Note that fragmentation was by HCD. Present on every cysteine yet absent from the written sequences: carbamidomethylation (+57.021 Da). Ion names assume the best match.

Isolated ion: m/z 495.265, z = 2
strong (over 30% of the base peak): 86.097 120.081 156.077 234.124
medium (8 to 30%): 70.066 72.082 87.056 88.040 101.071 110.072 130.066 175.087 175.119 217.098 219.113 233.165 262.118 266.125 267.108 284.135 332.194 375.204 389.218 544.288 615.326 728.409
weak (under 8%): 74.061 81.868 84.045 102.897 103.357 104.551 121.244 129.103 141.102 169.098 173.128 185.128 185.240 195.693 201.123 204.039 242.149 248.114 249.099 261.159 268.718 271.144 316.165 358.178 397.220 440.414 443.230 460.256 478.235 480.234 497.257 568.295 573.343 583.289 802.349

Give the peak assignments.
y1 +H at 156.08; y2 +Q at 284.14; y3 +I at 397.22; y4 +F at 544.29; y5 +A at 615.33; y6 +L at 728.41; b2 +NF at 262.12; b3 +L at 375.20; y2-H2O at 266.13; y2-NH3 at 267.11; b3-NH3 at 358.18; a1 at 87.06; a2 at 234.12; internal LA at 185.13; internal AF at 219.11; internal FL-CO at 233.17; internal IQ at 242.15; internal FL at 261.16; internal FLA at 332.19; internal FIQ at 389.22; internal AFIQ at 460.26; imm. Q-NH3 at 84.05; imm. L/I at 86.10; imm. Q at 101.07; imm. H at 110.07; imm. F at 120.08

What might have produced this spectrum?
  NFLAFIQH, 99%

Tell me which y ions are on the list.
y1, y2, y3, y4, y5 and y6.

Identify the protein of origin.
Microsomal triglyceride transfer protein large subunit (MTTP, P55157), residues 328 to 335.

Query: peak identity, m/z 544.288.
The peak at m/z 544.288 is y4: the last 4 residues (FIQH), charge 1+.